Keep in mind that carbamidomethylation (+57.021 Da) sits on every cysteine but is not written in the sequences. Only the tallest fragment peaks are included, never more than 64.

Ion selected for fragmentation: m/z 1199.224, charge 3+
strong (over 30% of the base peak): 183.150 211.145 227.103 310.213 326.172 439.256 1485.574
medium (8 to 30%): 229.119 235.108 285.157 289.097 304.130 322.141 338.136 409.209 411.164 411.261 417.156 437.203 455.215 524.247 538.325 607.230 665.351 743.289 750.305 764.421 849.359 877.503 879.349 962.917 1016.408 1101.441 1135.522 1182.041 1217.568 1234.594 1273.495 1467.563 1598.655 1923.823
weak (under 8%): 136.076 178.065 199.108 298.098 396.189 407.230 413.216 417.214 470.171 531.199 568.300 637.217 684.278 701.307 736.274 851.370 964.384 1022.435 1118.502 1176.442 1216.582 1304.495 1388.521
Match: YASICQQNGLVPIVEPEVIPDGDHDLEHCQY - confident
Monoisotopic mass: 3594.6395 Da
Explained intensity: 61%
Bonds covered: 17 of 30
From protein: Fructose-bisphosphate aldolase B (ALDOB, P05062)
Position in protein: 174-204
Organism: Homo sapiens
Observed mass: 3594.650 Da
Residues whose order the peaks leave open: Y1-A2, I4-Q7, N8-G9, P12-E15, P16-V18, G22-D23, C29-Y31
Peak identities:
m/z 136.076: imm(Y)
m/z 235.108: b2
m/z 285.157: internal NGL
m/z 304.130: b3-H2O
m/z 310.213: internal LVP
m/z 322.141: b3
m/z 326.172: internal VEP
m/z 413.216: internal QNGL
m/z 417.156: internal CQQ
m/z 417.214: b4-H2O
m/z 439.256: internal PIVE
m/z 455.215: internal VEPE
m/z 470.171: y3
m/z 531.199: internal CQQN
m/z 607.230: y4
m/z 665.351: internal PIVEPE
m/z 736.274: y5
m/z 743.289: y12(2+)
m/z 849.359: y6
m/z 851.370: b7
m/z 964.384: y7
m/z 1022.435: b9
m/z 1101.441: y8
m/z 1118.502: b10-NH3
m/z 1135.522: b10
m/z 1216.582: b11-H2O
m/z 1217.568: b11-NH3
m/z 1234.594: b11
m/z 1273.495: y10
m/z 1388.521: y11
m/z 1467.563: y12-H2O
m/z 1485.574: y12
m/z 1598.655: y13
m/z 1923.823: y16

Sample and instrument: Sampled organism(s): Homo sapiens. Conditions of this sample: clinical group: histologically normal; time: fetal; material: liver; extract: basic reversed-phase peptide fractionation; method: basic reversed-phase fractionation, LTQ Orbitrap Elite; fraction: 06. The fragments were produced by HCD.